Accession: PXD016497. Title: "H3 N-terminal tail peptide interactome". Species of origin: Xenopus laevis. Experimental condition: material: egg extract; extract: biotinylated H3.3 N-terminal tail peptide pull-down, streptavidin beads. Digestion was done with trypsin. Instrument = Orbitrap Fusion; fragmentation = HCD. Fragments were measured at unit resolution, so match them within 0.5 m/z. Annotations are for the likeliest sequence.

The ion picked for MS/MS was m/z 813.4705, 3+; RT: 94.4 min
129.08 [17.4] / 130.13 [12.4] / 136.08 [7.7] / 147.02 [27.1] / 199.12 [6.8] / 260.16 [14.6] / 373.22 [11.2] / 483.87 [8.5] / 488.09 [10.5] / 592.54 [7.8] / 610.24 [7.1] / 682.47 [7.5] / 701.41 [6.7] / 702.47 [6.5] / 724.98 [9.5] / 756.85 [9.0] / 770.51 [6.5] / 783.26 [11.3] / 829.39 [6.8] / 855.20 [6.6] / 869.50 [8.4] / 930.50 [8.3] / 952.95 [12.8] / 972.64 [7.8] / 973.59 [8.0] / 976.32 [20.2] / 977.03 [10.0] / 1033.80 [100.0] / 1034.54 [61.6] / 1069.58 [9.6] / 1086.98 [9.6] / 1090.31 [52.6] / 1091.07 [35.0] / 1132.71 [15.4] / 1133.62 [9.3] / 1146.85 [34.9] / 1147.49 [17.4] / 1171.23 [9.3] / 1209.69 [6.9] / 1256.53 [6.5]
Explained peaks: y1 +K = 147.02; y2 +I = 260.16; y3 +I = 373.22; y4 +D = 488.09; b5 = 610.24; b8 +SAS = 855.20; b16 2+ = 869.50; b18 2+ +VD = 976.32; b19 2+ +D = 1033.80; b20 2+ +I = 1090.31; b21 2+ +I = 1146.85; y21-H2O 2+ = 1132.71; b9-H2O 2+ = 483.87; a1 or y1-H2O = 129.08
Peptide call: RQVLLSASEAAEVILRVDDIIK
Probability correct: 90%
Molecular formula: C107H188N30O34 | Monoisotopic mass: 2437.3904 Da | Backbone bonds with an ion: 7 of 21 | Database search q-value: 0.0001 | Taxon: Xenopus laevis | Stretches of unproven order: R1-L5, S6-S8, E9-R16, V17-D18